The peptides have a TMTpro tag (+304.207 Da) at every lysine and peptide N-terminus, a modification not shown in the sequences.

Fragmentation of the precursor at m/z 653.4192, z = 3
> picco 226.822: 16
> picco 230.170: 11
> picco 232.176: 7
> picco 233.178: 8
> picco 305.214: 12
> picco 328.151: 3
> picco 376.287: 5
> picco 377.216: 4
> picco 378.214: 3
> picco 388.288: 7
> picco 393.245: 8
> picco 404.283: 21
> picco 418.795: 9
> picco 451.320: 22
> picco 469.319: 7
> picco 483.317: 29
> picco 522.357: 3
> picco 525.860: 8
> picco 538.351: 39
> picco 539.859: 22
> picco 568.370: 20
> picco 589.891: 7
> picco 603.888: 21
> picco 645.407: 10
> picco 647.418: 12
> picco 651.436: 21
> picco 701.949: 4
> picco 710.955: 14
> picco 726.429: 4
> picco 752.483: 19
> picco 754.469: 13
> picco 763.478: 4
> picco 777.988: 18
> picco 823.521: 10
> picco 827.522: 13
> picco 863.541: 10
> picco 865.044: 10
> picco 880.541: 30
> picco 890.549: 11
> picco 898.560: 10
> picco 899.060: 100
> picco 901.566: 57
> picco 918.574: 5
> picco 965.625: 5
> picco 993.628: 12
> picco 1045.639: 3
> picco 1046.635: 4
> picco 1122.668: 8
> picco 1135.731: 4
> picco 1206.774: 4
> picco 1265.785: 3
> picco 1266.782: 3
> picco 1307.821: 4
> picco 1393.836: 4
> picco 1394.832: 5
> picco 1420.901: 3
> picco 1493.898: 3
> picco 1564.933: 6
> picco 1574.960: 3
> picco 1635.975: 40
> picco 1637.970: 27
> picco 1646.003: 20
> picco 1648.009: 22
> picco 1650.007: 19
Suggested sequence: VKELGATLSK (weak) or VKEIGATLSK (weak)
Observed mass: 1957.236 Da
Fragment assignments, assuming the first:
538.351  y2
880.541  y6
483.317  b3++
539.859  b4++
451.320  y1
603.888  b6++
651.436  y3
404.283  b1
568.370  b5++
752.483  y4
777.988  y9++
710.955  b8++
754.469  b9++
993.628  y7
305.214  whole tag
647.418  p-H2O+++
645.407  b7-H2O++
823.521  y5
418.795  b2++
1122.668  y8
376.287  a1
965.625  b3
1135.731  b5
1206.774  b6
701.949  b8-H2O++
1307.821  b7
1420.901  b8

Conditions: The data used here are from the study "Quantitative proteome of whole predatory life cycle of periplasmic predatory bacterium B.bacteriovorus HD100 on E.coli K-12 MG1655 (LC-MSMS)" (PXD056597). Sample origin: Bdellovibrio bacteriovorus HD100. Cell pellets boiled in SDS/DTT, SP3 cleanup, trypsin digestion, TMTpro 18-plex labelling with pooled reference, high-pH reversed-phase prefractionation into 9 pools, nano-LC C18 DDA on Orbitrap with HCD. Conditions of this sample: strain: HD100 and K-12 MG1655; material: cell pellet; genotype: wild type; medium: Ca/HEPES buffer. The peptides result from digestion with trypsin. Mass spectrometer: Orbitrap Fusion Lumos.